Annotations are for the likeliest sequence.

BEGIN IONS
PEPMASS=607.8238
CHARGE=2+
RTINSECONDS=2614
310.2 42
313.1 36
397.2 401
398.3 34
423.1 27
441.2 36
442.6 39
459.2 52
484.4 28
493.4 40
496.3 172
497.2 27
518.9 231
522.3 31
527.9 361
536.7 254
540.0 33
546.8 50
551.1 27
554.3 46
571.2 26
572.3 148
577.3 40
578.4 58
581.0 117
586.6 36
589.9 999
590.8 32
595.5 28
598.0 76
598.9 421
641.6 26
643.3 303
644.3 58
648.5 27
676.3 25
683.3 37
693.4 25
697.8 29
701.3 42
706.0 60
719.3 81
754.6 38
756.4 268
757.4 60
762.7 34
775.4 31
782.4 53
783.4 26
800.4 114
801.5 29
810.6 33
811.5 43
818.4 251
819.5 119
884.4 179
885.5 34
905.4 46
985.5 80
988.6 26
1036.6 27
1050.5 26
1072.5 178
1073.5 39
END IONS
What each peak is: {"310.2": "y2", "313.1": "b4-H2O", "397.2": "y3", "398.3": "y3 iso1", "441.2": "b5-H2O", "459.2": "b5", "496.3": "y4", "497.2": "y4 iso1", "527.9": "y9-H2O++", "536.7": "y9++", "554.3": "b6-H2O", "572.3": "b6", "598.9": "parent-H2O++", "643.3": "y5", "644.3": "y5 iso1", "701.3": "b7-H2O", "719.3": "b7", "756.4": "y6", "757.4": "y6 iso1", "800.4": "b8-H2O", "818.4": "b8", "819.5": "b8 iso1", "884.4": "y7", "885.5": "y7 iso1", "905.4": "b9", "985.5": "y8", "1050.5": "b10-H2O", "1072.5": "y9", "1073.5": "y9 iso1"}
Potential peptides:
1. AASTQLFVSYK (99%)
Modifications: none; Molecular formula: C56H87N13O17; Monoisotopic mass: 1213.6343 Da; Error: -1.0 ppm; Intensity explained: 61%; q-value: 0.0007; Order not shown by the fragments: Y10-K11

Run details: The proteins were cleaved with trypsin. Instrument: LTQ Orbitrap Velos, CID. Fragment m/z values are accurate only to about 0.5.